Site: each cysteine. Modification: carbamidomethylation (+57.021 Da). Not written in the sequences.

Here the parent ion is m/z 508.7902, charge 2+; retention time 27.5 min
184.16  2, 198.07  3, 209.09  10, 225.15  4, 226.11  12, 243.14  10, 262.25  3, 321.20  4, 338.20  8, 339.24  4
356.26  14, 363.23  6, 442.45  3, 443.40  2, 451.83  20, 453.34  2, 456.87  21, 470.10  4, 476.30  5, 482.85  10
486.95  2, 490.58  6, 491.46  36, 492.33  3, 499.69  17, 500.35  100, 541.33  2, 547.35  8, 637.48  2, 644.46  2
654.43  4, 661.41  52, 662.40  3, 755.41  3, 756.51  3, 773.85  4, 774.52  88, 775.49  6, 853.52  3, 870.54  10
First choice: NKLNALTDK
Match confidence: very high, 99%
Formula: C43H77N13O15
Monoisotopic mass: 1015.5662 Da
Error: -0.4 ppm
Explained intensity: 57%
Cleavages seen: 8 of 8
Taxon: Staphylococcus aureus
Precursor neutral mass: 1015.566 Da
Order not fixed by the main ion series: none
Annotation:
m/z 774.52: y7+
m/z 661.41: y6+
m/z 451.83: y8++
m/z 499.69: p-H2O++
m/z 356.26: b3+
m/z 226.11: b2-NH3+
m/z 243.14: b2+
m/z 870.54: b8+
m/z 338.20: b3-H2O+
m/z 547.35: y5+
m/z 363.23: y3+
m/z 775.49: y7+ isotope
m/z 476.30: y4+
m/z 654.43: b6+
m/z 225.15: b2-H2O+
m/z 755.41: b7+
m/z 662.40: y6+ isotope
m/z 853.52: b8-NH3+
m/z 262.25: y2+
m/z 541.33: b5+
m/z 637.48: b6-NH3+
m/z 453.34: b4-NH3+
m/z 644.46: y6-NH3+

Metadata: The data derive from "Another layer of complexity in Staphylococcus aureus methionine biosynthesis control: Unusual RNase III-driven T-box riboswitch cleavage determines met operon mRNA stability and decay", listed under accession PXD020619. The analysed material came from Staphylococcus aureus subsp. aureus str. Newman. Glass-bead lysis, TCEP reduction, iodoacetamide alkylation, tryptic in-solution digest, C18 ZipTip desalting; nanoLC (20 cm C18, 180 min acetonitrile gradient) on Orbitrap Elite/Velos Pro, full scan at 60,000 resolution, top-20 CID MS/MS in ion trap. Proteins were subjected to digestion with trypsin. The experiment used CID for fragmentation. Fragment m/z values are accurate only to about 0.5.